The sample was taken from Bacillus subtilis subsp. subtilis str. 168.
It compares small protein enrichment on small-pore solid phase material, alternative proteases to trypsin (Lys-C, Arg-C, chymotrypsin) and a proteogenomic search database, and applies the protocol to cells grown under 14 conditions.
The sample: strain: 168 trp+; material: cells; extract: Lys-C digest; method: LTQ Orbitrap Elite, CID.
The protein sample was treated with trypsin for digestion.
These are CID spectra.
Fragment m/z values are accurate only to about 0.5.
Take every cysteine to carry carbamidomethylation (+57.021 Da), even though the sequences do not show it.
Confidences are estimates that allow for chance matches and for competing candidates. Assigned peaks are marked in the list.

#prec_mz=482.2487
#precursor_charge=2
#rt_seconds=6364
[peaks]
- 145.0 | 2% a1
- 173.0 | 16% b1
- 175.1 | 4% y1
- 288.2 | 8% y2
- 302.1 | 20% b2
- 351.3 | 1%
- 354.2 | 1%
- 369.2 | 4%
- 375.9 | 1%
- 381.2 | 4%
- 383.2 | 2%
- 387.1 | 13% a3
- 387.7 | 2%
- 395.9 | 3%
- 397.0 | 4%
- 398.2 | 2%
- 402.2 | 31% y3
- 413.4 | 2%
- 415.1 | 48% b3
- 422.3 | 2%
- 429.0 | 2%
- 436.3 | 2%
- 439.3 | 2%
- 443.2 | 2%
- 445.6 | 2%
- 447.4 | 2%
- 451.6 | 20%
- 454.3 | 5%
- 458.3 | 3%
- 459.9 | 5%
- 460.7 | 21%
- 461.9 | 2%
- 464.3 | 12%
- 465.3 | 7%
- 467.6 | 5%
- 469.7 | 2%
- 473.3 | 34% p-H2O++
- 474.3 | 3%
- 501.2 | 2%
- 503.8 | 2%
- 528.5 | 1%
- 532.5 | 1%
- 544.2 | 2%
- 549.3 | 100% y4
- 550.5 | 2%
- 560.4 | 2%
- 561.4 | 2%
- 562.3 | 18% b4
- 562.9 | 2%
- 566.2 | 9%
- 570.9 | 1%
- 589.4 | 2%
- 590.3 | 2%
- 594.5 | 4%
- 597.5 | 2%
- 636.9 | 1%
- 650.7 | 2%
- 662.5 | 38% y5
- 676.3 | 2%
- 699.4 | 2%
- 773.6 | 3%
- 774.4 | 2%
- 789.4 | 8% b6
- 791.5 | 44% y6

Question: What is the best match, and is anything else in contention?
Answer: (+43.01)-EELFNLR
Certainty: 90%

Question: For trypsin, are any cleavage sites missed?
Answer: None were missed.

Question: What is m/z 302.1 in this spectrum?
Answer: m/z 302.1 is due to b2, that is, the first 2 residues (EE), charge 1+.

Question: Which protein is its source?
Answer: Large ribosomal subunit protein uL29 (rpmC, P12873), residues 23 to 29.

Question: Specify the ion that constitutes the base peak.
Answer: m/z: 549.3 | Ion: y4 | Description: the last 4 residues (FNLR), charge 1+